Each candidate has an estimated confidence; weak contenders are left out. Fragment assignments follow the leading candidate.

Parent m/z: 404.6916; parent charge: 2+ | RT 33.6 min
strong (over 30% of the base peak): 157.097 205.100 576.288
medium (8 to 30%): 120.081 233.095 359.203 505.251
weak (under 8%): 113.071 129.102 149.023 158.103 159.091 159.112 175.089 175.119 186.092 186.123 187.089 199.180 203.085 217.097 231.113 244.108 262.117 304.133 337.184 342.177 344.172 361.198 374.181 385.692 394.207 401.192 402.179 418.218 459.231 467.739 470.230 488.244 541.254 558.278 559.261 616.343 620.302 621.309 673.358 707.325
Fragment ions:
- y(1) +R, 175.119
- y(2) +W, 361.198
- y(3) +G, 418.218
- y(4) +S, 505.251
- y(5) +A, 576.288
- y(6) +M, 707.325
- b(2) +TM, 233.095
- b(3) +A, 304.133
- y(2)-NH3, 344.172
- y(3)-NH3, 401.192
- y(5)-H2O, 558.278
- y(5)-NH3, 559.261
- a(2), 205.100
- internal MA-CO, 175.089
- internal MA, 203.085
- internal GW, 244.108
- internal ASGW, 402.179
- Imm-W, 159.091
Rank 1: TMASGWR [secure, 99%]
Modified residues: none | Chemical formula: C34H53N11O10S | Mass error: -1.4 ppm | Cleavages seen: 6 of 6 | Protein: Transmembrane 4 L6 family member 20 (TM4SF20, Q53R12)

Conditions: Species sampled: Homo sapiens. Fragmentation type: HCD.